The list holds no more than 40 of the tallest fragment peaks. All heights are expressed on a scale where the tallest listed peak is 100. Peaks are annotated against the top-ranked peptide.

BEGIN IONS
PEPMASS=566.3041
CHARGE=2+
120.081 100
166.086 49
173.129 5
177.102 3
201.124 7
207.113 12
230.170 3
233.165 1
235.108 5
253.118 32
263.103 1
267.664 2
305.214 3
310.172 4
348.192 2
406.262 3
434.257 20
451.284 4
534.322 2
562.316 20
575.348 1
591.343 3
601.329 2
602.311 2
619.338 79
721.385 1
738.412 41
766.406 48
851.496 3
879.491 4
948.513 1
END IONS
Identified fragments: y1 +F (166.086), y2 +S (253.118), b1 +(tmtpro)-E (434.257), b2 +Q (562.316), b3 +G (619.338), b4 +F (766.406), b5 +L (879.491), y2-18 (235.108), y3-18 (348.192), b3-18 (601.329), b3-17 (602.311), b6-18 (948.513), a1 (406.262), a2 (534.322), a3 (591.343), a4 (738.412), a5 (851.496), int LS-28 (173.129), int LS (201.124), Imm-F (120.081), tag ion (305.214)
Assignment: (tmtpro)-EQGFLSF
Reliability: almost certain, 99%
Also possible: none
Mods: a TMTpro tag on the N-terminus
Theoretical neutral mass: 1130.5933 Da
Mass error: +0.3 ppm
Matched intensity: 93%
Source protein: ADP/ATP translocase 1 (SLC25A4, P12235)
Organism: Homo sapiens
Neutral mass: 1130.594 Da
Residues whose order the peaks leave open: none

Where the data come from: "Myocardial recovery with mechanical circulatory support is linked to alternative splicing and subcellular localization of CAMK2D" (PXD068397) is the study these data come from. The sample analysed here came from Homo sapiens. Digestion was done with trypsin. The measurements were made on Q Exactive HF-X. Fragments with a clear isotope pattern were recalculated as singly charged ions.